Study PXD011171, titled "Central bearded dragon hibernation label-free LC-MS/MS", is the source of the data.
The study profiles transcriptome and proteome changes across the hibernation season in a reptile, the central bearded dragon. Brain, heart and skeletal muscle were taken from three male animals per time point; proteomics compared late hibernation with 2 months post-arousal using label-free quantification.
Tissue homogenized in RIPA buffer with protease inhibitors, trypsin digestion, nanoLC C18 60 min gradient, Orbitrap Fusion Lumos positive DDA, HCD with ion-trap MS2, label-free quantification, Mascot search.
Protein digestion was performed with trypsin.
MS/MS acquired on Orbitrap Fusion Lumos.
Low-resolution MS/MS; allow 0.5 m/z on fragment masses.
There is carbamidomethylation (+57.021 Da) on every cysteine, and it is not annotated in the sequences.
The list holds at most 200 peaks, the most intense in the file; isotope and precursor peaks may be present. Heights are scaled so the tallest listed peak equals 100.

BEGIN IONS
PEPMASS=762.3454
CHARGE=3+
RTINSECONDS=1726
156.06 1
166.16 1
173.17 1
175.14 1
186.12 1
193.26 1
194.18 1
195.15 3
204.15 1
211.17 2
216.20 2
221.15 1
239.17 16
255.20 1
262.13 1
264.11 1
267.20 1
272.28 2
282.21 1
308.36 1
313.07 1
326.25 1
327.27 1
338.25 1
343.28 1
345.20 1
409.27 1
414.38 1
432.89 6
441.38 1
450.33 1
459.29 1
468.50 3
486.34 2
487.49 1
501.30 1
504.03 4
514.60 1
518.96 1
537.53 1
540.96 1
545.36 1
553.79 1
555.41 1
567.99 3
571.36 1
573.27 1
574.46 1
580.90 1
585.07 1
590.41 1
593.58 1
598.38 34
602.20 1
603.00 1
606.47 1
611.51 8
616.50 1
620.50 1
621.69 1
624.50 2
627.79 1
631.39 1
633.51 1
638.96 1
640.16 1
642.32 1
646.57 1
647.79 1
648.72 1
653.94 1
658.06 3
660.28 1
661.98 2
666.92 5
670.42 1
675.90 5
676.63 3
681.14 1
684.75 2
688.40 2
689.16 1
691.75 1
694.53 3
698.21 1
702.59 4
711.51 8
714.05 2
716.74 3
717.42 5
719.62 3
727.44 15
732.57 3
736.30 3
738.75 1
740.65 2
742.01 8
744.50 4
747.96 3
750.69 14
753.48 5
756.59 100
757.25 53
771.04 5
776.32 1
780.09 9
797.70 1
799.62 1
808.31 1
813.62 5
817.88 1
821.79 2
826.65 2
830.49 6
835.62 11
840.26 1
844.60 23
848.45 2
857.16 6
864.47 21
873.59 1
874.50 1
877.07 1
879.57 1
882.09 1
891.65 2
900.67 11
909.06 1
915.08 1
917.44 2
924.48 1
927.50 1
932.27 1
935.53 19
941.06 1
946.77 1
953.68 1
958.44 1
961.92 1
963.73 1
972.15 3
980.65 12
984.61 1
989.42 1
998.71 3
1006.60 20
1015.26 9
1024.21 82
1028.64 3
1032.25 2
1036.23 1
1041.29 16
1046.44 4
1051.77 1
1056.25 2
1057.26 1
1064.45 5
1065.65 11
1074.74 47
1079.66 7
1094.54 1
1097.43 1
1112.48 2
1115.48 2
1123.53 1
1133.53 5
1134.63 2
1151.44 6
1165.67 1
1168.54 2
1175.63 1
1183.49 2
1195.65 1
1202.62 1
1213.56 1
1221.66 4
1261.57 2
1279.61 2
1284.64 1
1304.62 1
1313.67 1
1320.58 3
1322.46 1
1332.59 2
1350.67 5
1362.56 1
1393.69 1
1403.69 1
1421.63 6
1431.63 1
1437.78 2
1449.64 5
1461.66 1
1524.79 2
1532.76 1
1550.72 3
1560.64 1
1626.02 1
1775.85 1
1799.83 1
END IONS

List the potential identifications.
{"HTSCSSTSSESKAAHEPSAAPR": "99%"}

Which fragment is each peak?
a2: 211.17
b2: 239.17
y8 2+: 432.89
y11 2+: 567.99
y6: 598.38
y12 2+: 611.51
b14 2+: 711.51
y14 2+: 719.62
y7: 727.44
prec-H2O 3+: 756.59
b15-H2O 2+: 771.04
b15 2+: 780.09
y16 2+: 813.62
b16-H2O 2+: 835.62
b16 2+: 844.60
y17 2+: 857.16
y8: 864.47
y18 2+: 900.67
y9: 935.53
y19 2+: 980.65
y10: 1006.60
y20-H2O 2+: 1015.26
y20 2+: 1024.21
b10-H2O: 1046.44
b21 2+: 1056.25
b10: 1064.45
y21-H2O 2+: 1065.65
y21 2+: 1074.74
b11-H2O: 1133.53
b11: 1151.44
y12: 1221.66
b12: 1279.61
b14: 1421.63

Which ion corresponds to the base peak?
m/z 756.59: prec-H2O 3+, the whole peptide after loss of water.